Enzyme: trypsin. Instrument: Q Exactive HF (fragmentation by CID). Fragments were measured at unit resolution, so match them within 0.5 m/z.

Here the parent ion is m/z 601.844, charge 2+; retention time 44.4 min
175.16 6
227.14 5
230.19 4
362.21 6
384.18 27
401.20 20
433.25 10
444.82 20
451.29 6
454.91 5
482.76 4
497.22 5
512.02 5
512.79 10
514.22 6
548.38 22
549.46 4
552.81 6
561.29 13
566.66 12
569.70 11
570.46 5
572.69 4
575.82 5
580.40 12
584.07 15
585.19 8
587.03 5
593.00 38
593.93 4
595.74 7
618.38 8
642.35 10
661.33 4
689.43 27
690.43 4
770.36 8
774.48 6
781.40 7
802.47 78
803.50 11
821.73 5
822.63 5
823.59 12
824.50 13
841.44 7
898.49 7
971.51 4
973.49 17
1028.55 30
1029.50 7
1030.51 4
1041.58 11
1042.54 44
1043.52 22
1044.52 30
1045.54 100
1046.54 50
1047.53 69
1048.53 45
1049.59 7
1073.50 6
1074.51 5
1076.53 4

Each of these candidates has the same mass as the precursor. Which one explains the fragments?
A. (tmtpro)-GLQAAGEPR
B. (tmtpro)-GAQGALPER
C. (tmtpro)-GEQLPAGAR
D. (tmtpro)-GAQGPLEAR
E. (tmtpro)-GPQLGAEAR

Answer: B

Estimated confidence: 99%
What each peak is: 175.16 = y1 | 362.21 = b1 | 384.18 = y3-NH3 | 401.20 = y3 | 433.25 = b2 | 497.22 = y4-NH3 | 514.22 = y4 | 561.29 = b3 | 593.00 = precursor-H2O++ | 618.38 = b4 | 642.35 = y6 | 689.43 = b5 | 690.43 = b5 isotope | 770.36 = y7 | 774.48 = a6 | 802.47 = b6 | 803.50 = b6 isotope | 824.50 = y8-NH3 | 841.44 = y8 | 1028.55 = b8 | 1029.50 = b8 isotope